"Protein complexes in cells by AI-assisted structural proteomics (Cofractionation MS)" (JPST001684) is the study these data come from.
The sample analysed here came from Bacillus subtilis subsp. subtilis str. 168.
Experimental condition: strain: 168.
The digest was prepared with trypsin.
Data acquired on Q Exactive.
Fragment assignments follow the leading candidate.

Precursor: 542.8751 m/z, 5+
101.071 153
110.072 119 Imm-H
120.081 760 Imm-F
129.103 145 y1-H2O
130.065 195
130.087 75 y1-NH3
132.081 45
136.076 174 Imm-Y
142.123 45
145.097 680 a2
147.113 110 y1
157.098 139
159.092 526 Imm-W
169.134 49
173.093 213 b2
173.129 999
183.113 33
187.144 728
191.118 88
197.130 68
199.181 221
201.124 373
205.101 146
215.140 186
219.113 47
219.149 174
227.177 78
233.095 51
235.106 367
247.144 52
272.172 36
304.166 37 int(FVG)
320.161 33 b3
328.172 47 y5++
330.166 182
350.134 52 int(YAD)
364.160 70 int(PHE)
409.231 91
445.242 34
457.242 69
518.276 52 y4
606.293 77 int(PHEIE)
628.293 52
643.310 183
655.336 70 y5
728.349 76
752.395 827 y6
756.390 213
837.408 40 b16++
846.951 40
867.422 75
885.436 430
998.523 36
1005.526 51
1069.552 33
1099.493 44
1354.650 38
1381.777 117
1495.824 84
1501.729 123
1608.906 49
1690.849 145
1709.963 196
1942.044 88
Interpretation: TAFVGVHTGHLGFYADWVPHEIEK
Assignment confidence: 0.90
Modified residues: none
Theoretical neutral mass: 2709.3340 Da
Precursor error: +1.9 ppm
Matched intensity: 38%
Cleavages seen: 7 of 23
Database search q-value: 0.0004
Neutral mass: 2709.339 Da
Residues whose order the peaks leave open: T1-A2, V4-D16, W17-V18, E21-E23